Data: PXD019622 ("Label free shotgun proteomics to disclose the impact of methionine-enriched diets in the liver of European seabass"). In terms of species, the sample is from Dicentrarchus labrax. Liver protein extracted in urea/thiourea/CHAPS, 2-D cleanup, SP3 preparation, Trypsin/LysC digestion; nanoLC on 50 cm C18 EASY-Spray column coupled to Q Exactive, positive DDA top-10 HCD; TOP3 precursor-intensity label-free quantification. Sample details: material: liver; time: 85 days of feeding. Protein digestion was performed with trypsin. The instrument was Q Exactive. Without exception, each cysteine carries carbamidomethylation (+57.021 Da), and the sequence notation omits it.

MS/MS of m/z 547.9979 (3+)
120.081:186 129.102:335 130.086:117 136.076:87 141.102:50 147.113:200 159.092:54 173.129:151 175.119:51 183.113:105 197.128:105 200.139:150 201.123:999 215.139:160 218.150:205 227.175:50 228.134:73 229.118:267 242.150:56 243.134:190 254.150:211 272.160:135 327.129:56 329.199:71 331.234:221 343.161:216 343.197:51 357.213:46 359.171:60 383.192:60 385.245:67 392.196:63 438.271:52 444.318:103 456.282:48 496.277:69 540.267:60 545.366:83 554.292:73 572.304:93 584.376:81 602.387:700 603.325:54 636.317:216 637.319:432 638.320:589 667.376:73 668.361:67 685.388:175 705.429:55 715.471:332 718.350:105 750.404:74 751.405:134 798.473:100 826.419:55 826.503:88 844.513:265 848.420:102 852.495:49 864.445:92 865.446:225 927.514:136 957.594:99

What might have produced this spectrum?
VKEQSILELGTLLAK
Confidence: 0.99

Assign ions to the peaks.
y1-H2O (129.102); y1-NH3 (130.086); y1 (147.113); internal TL-H2O (197.128); y2-H2O (200.139); y2-NH3 (201.123); internal TL (215.139); y2 (218.150); internal IL (227.175); internal LE (243.134); internal LGT-H2O (254.150); internal LGT (272.160); y3 (331.234); b6^2+ (343.197); b3 (357.213); internal LGTL (385.245); y4 (444.318); y5 (545.366); b5-H2O (554.292); b5 (572.304); y6-H2O (584.376); y6 (602.387); b6-H2O (667.376); b6-NH3 (668.361); b6 (685.388); y7 (715.471); b7 (798.473); y8-H2O (826.503); y8 (844.513); b8 (927.514); y9 (957.594)

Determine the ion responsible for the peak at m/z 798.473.
The ion at m/z 798.473 is b7, corresponding to the first 7 residues (VKEQSIL), charge 1+.

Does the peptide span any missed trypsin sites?
Yes; the enzyme missed 1, after K2.